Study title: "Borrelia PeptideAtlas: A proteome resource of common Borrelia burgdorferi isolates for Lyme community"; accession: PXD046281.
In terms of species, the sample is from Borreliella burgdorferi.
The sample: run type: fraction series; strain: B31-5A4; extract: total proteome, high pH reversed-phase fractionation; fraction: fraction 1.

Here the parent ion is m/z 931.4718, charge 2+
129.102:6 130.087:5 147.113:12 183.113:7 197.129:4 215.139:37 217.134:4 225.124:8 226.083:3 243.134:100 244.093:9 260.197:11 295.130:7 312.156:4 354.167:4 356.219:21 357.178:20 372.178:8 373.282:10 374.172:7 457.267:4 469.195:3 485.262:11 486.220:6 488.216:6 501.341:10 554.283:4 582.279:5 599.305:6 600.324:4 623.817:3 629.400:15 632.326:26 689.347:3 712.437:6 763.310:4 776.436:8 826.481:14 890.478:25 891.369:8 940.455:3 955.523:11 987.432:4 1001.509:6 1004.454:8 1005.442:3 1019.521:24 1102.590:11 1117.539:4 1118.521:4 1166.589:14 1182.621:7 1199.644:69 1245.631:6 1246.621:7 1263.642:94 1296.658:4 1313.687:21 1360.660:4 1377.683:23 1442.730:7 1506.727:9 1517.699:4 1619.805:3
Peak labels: y1 = 147.113; y2 = 260.197; y3 = 373.282; y4 = 501.341; y6 = 629.400; y7 = 776.436; y8 = 890.478; y9 = 1019.521; y10 = 1166.589; y11 = 1263.642; y11^2 = 632.326; y12 = 1377.683; y12^2 = 689.347; y13 = 1506.727; y14 = 1619.805; b2 = 243.134; b3 = 356.219; b4 = 485.262; b5 = 599.305; y1-H2O = 129.102; y1-NH3 = 130.087; y7-CH4SO = 712.437; y8-CH4SO = 826.481; y9-CH4SO = 955.523; y9-H2O = 1001.509; y10-CH4SO = 1102.590; y11-CH4SO = 1199.644; y11-H2O = 1245.631; y11-NH3 = 1246.621; y11-CH4SO^2 = 600.324; y11-NH3^2 = 623.817; y12-CH4SO = 1313.687; y12-NH3 = 1360.660; y13-CH4SO = 1442.730; b2-H2O = 225.124; b5-NH3 = 582.279; a2 = 215.139; a4 = 457.267; internal EN-H2O = 226.083; internal EN = 244.093; internal ELE-H2O = 354.167; internal LEN = 357.178; internal ELE = 372.178; internal PFE = 374.172; internal ELEN = 486.220; internal ENPF = 488.216
Sequence: IELENPFENM(+15.99)GAQLLK (0.99)
Theoretical neutral mass: 1860.9292 Da
Share of listed intensity explained: 89%
Cleavages seen: 13 of 15
Observed mass: 1860.929 Da
Residues the ladder does not order: I1-E2, G11-A12